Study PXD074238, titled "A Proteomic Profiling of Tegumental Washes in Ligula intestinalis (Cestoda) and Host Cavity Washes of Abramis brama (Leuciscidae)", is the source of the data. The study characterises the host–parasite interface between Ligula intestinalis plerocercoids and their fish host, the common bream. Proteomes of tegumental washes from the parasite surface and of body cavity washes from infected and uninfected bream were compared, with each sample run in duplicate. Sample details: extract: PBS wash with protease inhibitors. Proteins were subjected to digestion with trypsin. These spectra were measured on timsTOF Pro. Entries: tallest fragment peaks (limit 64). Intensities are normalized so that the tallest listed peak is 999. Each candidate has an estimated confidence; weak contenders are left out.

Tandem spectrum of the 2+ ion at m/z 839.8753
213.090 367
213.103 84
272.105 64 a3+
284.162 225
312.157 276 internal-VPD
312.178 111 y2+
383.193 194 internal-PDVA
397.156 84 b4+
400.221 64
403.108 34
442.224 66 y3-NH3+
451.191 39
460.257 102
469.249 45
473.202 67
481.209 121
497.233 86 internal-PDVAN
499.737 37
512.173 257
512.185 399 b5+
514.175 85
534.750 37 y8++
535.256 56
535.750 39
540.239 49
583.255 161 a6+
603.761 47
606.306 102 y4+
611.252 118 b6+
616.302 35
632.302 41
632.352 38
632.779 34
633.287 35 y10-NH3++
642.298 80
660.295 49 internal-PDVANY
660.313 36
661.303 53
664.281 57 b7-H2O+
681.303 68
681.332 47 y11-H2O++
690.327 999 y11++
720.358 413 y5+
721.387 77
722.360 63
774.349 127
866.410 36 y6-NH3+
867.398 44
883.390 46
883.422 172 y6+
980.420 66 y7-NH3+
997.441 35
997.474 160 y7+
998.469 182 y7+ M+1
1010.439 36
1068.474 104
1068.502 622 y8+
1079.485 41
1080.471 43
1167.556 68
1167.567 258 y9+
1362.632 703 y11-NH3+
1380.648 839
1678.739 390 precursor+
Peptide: C(+39.99)GVPDVANYNFFHR
Posterior probability: 70%
Alternative assignments: something else [30%]